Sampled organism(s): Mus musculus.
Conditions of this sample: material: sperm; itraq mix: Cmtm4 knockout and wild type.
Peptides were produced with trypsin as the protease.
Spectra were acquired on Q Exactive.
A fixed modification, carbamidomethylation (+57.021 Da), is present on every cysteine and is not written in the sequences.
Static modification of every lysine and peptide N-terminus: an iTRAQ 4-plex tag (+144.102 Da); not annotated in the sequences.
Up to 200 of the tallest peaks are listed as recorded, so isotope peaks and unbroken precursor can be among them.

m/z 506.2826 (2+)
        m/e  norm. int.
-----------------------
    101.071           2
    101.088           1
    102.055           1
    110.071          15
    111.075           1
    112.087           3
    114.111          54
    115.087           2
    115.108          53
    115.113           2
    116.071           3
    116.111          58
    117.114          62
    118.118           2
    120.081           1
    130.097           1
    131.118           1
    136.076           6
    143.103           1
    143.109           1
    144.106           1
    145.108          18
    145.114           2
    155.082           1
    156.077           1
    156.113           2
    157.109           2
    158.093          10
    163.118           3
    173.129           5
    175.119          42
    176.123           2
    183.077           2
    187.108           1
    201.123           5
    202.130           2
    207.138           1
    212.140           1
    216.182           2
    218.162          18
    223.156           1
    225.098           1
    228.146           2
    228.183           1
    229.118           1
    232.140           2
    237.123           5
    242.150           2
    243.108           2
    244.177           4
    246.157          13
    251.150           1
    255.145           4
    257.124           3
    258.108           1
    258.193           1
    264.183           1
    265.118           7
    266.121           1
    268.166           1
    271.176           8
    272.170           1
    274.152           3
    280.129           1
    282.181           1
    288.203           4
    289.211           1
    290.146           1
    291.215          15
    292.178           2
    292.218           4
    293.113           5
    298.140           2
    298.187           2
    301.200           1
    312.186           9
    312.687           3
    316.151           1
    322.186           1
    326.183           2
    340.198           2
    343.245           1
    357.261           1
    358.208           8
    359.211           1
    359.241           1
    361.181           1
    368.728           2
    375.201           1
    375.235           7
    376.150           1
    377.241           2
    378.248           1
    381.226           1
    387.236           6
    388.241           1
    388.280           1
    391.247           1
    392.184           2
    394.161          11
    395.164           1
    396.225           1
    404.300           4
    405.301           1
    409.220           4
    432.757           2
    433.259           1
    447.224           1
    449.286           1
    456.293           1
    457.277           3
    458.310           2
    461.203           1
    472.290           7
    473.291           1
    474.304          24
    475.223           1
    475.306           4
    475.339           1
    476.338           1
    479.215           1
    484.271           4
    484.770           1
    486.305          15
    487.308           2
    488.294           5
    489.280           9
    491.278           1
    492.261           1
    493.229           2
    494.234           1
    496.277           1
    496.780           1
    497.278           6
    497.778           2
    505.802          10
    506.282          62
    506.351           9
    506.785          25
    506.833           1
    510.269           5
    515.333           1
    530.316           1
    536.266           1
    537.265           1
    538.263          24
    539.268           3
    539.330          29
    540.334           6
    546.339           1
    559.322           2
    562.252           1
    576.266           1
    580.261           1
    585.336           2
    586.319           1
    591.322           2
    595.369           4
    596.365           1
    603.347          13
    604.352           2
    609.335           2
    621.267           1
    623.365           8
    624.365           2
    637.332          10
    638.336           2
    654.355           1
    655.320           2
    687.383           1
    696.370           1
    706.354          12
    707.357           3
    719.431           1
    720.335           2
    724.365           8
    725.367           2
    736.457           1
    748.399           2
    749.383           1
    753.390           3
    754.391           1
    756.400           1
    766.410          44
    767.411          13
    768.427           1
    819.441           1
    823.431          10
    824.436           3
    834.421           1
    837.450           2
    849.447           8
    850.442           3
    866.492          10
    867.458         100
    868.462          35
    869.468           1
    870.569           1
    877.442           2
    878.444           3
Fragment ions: 175.12 [y1 +R], 288.20 [y2 +L], 375.24 [y3 +S], 474.30 [y4 +V], 603.35 [y5 +E], 766.41 [y6 +Y], 246.16 [b1 +T], 409.22 [b2 +Y], 538.26 [b3 +E], 637.33 [b4 +V], 724.37 [b5 +S], 837.45 [b6 +L], 157.11 [y1-H2O], 158.09 [y1-NH3], 271.18 [y2-NH3], 358.21 [y3-NH3], 456.29 [y4-H2O], 457.28 [y4-NH3], 585.34 [y5-H2O], 586.32 [y5-NH3], 748.40 [y6-H2O], 749.38 [y6-NH3], 706.35 [b5-H2O], 819.44 [b6-H2O], 218.16 [a1], 381.23 [a2], 510.27 [a3], 609.34 [a4], 696.37 [a5], 497.28 [prec-H2O^2], 506.28 [prec^2], 173.13 [int SL-CO], 187.11 [int VS], 201.12 [int SL], 229.12 [int EV], 265.12 [int YE-CO], 293.11 [int YE], 298.14 [int EVS-H2O], 316.15 [int EVS], 392.18 [int YEV], 479.22 [int YEVS], 102.06 [E immonium], 112.09 [R-NH3 immonium], 136.08 [Y immonium], 145.11 [tag ion], 114.11 [reporter], 115.11 [reporter], 115.11 [reporter], 116.11 [reporter], 117.11 [reporter], 118.12 [reporter iso1], 176.12 [y1 iso1], 266.12 [int YE-CO iso1], 359.21 [y3-NH3 iso1], 475.31 [y4 iso1], 497.78 [prec-H2O^2 iso1], 506.79 [prec^2 iso1], 539.27 [b3 iso1], 604.35 [y5 iso1], 638.34 [b4 iso1], 707.36 [b5-H2O iso1], 725.37 [b5 iso1], 767.41 [y6 iso1]
Interpretation: TYEVSLR
Estimated confidence: 99%
PTMs: only the fixed ones; Chemical formula: C42[13C]3H74N11[15N]O14; Monoisotopic mass: 1010.5518 Da; Precursor error: -1.2 ppm; Backbone bonds with an ion: 6 of 6; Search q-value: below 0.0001; Protein: DNA damage-binding protein 1 (Ddb1, Q3U1J4); Organism: Mus musculus; Precursor neutral mass: 1010.551 Da; Order not fixed by the main ion series: none